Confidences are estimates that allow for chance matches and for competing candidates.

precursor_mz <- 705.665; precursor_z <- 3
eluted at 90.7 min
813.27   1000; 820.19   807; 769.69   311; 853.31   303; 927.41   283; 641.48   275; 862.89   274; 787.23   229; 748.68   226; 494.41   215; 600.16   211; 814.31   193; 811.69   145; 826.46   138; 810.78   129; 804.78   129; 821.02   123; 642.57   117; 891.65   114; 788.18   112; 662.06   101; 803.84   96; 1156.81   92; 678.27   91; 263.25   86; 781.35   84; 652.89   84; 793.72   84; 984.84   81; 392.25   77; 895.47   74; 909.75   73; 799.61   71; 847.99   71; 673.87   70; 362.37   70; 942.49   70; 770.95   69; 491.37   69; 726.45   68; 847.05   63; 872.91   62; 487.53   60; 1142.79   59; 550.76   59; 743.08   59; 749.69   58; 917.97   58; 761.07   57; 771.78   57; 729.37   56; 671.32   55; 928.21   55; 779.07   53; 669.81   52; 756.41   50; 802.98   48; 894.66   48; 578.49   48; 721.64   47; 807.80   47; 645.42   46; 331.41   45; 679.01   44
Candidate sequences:
1. FDEVSSKYGEFGQFYVGR - near certain, 99%
PTMs: none
Elemental formula: C98H135N23O30
Intensity explained: 44%
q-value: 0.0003
Precursor neutral mass: 2113.973 Da
Fragment matches: 813.27 y14++ | 769.69 y13++ | 927.41 y16++ | 641.48 y5 | 862.89 y15++ | 494.41 y4 | 811.69 b14++ | 826.46 y7 | 642.57 y5 iso1 | 662.06 y11++ | 263.25 b2 | 652.89 y11-H2O++ | 984.84 y17++ | 392.25 b3 | 673.87 b12++ | 942.49 b16++ | 491.37 b4 | 487.53 y8++ | 578.49 b5 | 645.42 b11++ | 331.41 y3

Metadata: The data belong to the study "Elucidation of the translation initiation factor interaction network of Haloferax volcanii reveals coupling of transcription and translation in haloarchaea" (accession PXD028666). Sample source (organism): Haloferax volcanii. For digestion, trypsin was used. The fragmentation method was CID, and the measurements were made on LTQ Orbitrap Velos. Fragment m/z values are accurate only to about 0.5.